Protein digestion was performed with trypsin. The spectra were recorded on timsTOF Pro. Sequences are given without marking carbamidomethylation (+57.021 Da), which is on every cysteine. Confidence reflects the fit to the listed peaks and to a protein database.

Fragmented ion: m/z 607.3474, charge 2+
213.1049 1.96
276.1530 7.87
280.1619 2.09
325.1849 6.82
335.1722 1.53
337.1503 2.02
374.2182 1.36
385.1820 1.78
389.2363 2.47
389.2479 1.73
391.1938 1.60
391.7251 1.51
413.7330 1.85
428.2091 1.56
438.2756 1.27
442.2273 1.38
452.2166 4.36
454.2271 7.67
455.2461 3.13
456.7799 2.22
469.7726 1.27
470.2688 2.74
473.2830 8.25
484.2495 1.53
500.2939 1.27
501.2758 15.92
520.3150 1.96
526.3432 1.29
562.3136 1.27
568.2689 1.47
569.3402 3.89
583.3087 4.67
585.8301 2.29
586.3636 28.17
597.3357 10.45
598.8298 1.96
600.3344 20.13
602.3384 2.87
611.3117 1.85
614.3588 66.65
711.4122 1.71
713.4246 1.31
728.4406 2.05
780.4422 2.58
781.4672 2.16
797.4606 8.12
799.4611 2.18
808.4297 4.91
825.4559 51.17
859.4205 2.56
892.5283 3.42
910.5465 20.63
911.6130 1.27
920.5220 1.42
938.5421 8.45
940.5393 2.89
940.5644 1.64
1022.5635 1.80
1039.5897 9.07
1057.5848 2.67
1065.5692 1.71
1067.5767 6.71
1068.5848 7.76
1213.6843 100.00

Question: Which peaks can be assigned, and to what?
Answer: y2 = 276.1530; internal IPN = 325.1849; b4-NH3 = 385.1820; y3 = 389.2363; internal PNIE = 454.2271; b9^2 = 469.7726; a5 = 473.2830; b5-NH3 = 484.2495; b5 = 501.2758; y5-NH3 = 583.3087; a6 = 586.3636; b6-NH3 = 597.3357; precursor-NH3^2 = 598.8298; y5 = 600.3344; b6 = 614.3588; b7 = 711.4122; y6 = 713.4246; a8 = 797.4606; b8-NH3 = 808.4297; b8 = 825.4559; a9 = 910.5465; b9-H2O = 920.5220; b9 = 938.5421; a10 = 1039.5897; y10 = 1057.5848; b10 = 1067.5767; b10 iso1 = 1068.5848; precursor = 1213.6843

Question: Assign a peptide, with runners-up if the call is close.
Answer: RGSTVIPNIEK
How sure: firm, 99%
Other candidates: none